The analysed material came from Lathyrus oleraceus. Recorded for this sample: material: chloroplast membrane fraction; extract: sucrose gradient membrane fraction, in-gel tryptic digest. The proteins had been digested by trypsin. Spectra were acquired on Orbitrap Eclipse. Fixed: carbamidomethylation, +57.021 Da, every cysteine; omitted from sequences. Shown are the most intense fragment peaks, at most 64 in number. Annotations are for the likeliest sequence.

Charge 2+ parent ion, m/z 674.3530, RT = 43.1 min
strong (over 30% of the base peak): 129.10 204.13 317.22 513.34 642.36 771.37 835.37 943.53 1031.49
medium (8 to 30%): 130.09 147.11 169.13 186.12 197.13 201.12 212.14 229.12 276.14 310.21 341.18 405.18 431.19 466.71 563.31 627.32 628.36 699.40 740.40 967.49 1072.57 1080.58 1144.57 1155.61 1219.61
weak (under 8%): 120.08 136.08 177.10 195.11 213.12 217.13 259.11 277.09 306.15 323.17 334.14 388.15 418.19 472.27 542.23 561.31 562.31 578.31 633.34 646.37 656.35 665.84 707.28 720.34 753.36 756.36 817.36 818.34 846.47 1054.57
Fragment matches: 147.11: y1 +K; 204.13: y2 +G; 317.22: y3 +I; 513.34: y5 +PV; 628.36: y6 +D; 699.40: y7 +A; 846.47: y8 +F; 943.53: y9 +P; 472.27: y9++; 1072.57: y10 +E; 1219.61: y11 +M(+15.99); 276.14: b2 +KM(+15.99); 405.18: b3 +E; 720.34: b6 +PFA; 835.37: b7 +D; 418.19: b7++; 466.71: b8++ +P; 1031.49: b9 +V; 1144.57: b10 +I; 129.10: y1-H2O; 130.09: y1-NH3; 186.12: y2-H2O; 1054.57: y10-H2O; 1155.61: y11-CH4SO; 212.14: b2-CH4SO; 259.11: b2-NH3; 341.18: b3-CH4SO; 388.15: b3-NH3; 656.35: b6-CH4SO; 771.37: b7-CH4SO; 817.36: b7-H2O; 818.34: b7-NH3; 967.49: b9-CH4SO; 1080.58: b10-CH4SO; 642.36: p-CH4SO++; 665.84: p-NH3++; 169.13: internal PV-CO; 197.13: internal PV; 277.09: internal M(+15.99)E; 310.21: internal PVI; 334.14: internal FAD; 431.19: internal PFAD; 627.32: internal PFADPV; 120.08: imm F
Interpretation: KM(+15.99)EPFADPVIGK (prob. 99%)
Mods: oxidation on M2; Molecular formula: C61H98N14O18S; Theoretical neutral mass: 1346.6904 Da; Precursor mass error: +0.8 ppm; Share of listed intensity explained: 85%; Cleavages seen: 11 of 11; Protein's organism: Pisum sativum; Measured neutral mass: 1346.691 Da